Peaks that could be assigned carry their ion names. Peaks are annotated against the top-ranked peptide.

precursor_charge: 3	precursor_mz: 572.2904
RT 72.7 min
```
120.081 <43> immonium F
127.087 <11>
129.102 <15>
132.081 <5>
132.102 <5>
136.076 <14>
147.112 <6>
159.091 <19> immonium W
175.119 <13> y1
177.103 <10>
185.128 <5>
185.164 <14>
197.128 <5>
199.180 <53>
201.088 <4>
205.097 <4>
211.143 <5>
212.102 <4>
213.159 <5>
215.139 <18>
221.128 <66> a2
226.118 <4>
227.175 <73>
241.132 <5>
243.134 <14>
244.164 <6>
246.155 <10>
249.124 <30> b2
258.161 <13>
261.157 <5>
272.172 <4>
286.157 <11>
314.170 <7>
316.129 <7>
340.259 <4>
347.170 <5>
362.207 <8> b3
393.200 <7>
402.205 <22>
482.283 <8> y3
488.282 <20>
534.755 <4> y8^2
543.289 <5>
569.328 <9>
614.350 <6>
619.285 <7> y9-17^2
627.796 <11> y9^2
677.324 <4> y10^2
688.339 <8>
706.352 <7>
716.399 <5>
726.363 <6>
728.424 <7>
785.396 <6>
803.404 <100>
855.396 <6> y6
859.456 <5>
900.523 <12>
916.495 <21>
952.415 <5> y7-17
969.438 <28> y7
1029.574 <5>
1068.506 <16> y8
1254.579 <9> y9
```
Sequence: TFLVWVNEEDH(+57.02)LR
Match confidence: 0.70
Next best: none
Neutral mass: 1713.849 Da

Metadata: Organism of origin: Homo sapiens. Experimental condition: material: medulla oblongata; clinical group: normal. Protein digestion was performed with trypsin. Run on Q Exactive HF, fragmented with HCD.